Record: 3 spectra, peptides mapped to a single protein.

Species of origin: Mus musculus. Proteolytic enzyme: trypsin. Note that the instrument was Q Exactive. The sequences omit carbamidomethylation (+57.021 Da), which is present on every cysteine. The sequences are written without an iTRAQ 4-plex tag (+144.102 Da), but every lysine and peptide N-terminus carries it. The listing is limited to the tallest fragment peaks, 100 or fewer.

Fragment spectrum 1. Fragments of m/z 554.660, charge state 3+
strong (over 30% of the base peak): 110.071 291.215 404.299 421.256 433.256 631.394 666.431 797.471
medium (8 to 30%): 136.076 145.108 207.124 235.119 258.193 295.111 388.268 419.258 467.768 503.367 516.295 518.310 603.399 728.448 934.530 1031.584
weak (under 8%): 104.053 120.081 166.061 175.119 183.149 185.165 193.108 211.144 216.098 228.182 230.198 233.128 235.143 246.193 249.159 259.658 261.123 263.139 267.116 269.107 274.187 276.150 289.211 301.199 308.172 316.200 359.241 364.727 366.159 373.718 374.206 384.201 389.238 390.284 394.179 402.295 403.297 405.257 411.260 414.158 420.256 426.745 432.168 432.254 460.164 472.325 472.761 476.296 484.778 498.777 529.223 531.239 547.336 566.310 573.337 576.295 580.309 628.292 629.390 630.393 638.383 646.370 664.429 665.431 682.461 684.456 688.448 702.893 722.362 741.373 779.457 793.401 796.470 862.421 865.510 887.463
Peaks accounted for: y1 +K 291.215, y2 +I 404.299, y3 +V 503.367, y4 +Y 666.431, y5 +M 797.471, y6 +H 934.530, y6^2+ 467.768, y7 +P 1031.584, y7^2+ 516.295, y10^2+ +YPL 702.893, b1 +I 258.193, b2 +Y 421.256, b3 +P 518.310, b4 +L 631.394, b5 +P 728.448, b6 +H 865.510, b6^2+ 433.256, b7^2+ +M 498.777, b8^2+ +Y 580.309, y1-NH3 274.187, a1 230.198, a4 603.399, int(PL-CO) 183.149, int(PH-CO) 207.124, int(PL) 211.144, int(YP-CO) 233.128, int(PH) 235.119, int(YV-CO) 235.143, int(YP) 261.123, int(YV) 263.139, int(MY-CO) 267.116, int(HM) 269.107, int(MY) 295.111, int(PHM) 366.159, int(YPL) 374.206, int(MYV) 394.179, int(HMY) 432.168, int(PHMY) 529.223, int(HMYV) 531.239, int(PLPHM) 576.295, int(PHMYV) 628.292, int(PHMYVI) 741.373, imm. M 104.053, imm. H 110.071, imm. Y 136.076, cleaved tag 145.108
Best candidate: IYPLPHMYVIK, 99%

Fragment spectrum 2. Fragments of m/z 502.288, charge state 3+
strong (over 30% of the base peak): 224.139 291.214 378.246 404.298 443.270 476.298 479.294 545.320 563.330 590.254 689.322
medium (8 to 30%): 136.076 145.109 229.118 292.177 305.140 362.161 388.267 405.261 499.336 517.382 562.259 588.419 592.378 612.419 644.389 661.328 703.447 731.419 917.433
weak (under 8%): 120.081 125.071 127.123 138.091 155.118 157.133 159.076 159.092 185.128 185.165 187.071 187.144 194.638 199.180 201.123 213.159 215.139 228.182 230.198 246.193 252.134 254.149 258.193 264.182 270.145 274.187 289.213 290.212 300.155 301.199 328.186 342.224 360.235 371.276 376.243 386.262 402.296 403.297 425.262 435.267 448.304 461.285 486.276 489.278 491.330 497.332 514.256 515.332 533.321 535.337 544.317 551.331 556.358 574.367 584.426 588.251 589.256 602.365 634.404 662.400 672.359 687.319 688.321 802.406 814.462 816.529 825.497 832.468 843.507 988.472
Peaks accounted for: y1 +K 291.214, y2 +I 404.298, y3 +L 517.382, y4 +A 588.419, y5 +D 703.447, y6 +L 816.529, b1 +C 305.140, b2 +G 362.161, b4 +PM 590.254, b5 +V 689.322, b6 +L 802.406, b7 +D 917.433, b8 +A 988.472, y1-NH3 274.187, a4 562.259, a5 661.328, int(LDA) 300.155, int(VLD) 328.186, cleaved tag 145.109
Best candidate: CGPMVLDALIK, 99%

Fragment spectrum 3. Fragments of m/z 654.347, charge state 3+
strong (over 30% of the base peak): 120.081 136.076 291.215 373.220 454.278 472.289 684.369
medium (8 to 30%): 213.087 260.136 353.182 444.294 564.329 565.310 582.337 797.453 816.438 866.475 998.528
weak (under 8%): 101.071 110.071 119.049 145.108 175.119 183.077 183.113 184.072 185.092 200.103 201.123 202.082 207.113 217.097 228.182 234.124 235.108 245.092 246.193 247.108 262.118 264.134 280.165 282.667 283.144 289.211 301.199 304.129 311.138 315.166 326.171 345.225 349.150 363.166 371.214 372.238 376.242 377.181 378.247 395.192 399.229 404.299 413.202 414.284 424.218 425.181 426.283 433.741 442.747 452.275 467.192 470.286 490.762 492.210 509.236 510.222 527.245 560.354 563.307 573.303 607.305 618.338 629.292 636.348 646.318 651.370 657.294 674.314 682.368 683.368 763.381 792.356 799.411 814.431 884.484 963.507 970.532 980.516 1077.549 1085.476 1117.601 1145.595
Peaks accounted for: y1 +K 291.215, y2 +Y 454.278, y3 +Q 582.337, y5 +YA 816.438, y6 +F 963.507, y7 +N 1077.549, b1 +D 260.136, b2 +L 373.220, b3 +V 472.289, b5 +PD 684.369, b6 +L 797.453, b7 +S 884.484, b8 +N 998.528, b9 +F 1145.595, y3-H2O 564.329, y3-NH3 565.310, y4-NH3 636.348, y5-NH3 799.411, b7-H2O 866.475, b8-H2O 980.516, a2 345.225, a3 444.294, a8 970.532, a9 1117.601, int(LS-H2O) 183.113, int(SN-H2O) 184.072, int(PD-CO) 185.092, int(AQ) 200.103, int(LS) 201.123, int(SN) 202.082, int(YA-CO) 207.113, int(PD) 213.087, int(NF-CO) 234.124, int(YA) 235.108, int(NF) 262.118, int(FY-CO) 283.144, int(FY) 311.138, int(LSN) 315.166, int(PDL) 326.171, int(SNF) 349.150, int(YAQ) 363.166, int(PDLS) 413.202, int(NFY) 425.181, int(PDLSN) 527.245, int(PDLSNF) 674.314, imm. Q 101.071, imm. F 120.081, imm. Y 136.076, cleaved tag 145.108
Best candidate: DLVPDLSNFYAQYK, 99%

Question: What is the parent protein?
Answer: Succinate dehydrogenase [ubiquinone] iron-sulfur subunit, mitochondrial (Sdhb, Q9CQA3).

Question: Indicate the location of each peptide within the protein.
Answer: CGPMVLDALIK (70-80), IYPLPHMYVIK (129-139), DLVPDLSNFYAQYK (140-153).

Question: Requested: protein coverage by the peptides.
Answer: 13% of the sequence (36 out of 282 residues).